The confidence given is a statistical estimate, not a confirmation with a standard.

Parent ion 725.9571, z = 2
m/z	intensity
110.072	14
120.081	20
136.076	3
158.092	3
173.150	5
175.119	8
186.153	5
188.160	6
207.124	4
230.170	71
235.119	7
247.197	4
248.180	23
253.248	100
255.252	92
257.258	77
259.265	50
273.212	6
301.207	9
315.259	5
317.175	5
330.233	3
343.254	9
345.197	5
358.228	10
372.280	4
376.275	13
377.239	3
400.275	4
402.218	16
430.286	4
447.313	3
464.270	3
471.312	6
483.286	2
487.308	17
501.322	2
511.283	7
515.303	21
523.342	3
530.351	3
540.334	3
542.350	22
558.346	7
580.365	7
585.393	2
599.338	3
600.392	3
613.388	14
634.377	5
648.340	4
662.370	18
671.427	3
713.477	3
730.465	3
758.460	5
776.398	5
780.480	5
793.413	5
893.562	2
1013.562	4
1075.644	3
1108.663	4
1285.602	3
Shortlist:
* [TMT6plex]-ISQLSLGFK[TMT6plex] (good)
PTMs: a TMT 6/10/11-plex tag on the N-terminus and a TMT 6/10/11-plex tag on K9 | Formula: C62[13C]8H117N13[15N]2O17 | Precursor mass error: +2.4 ppm | Bonds covered: 8 of 8 | Protein match: Dienelactone hydrolase domain-containing protein (KIW84_075466, A0A9D4VWR4) | Protein positions: 85-93 | Neutral mass: 1449.900 Da | Specificity: one end was not made by the enzyme | Stretches of unproven order: none
Marked peaks:
| m/z | ion |
|---|---|
| 120.081 | immonium F |
| 230.170 | whole tag |
| 315.259 | a1 |
| 343.254 | b1 |
| 376.275 | y1 |
| 430.286 | b2 |
| 523.342 | y2 |
| 530.351 | a3 |
| 540.334 | b3-H2O |
| 558.346 | b3 |
| 580.365 | y3 |
| 671.427 | b4 |
| 730.465 | a5 |
| 758.460 | b5 |
| 780.480 | y5 |
| 893.562 | y6 |
| 1075.644 | b8 |
| 1108.663 | y8 |

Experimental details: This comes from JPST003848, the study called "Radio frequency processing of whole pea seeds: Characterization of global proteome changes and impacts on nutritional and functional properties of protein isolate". The specimen is from Lathyrus oleraceus subsp. oleraceus. The enzyme used for digestion was trypsin. The instrument was Q Exactive.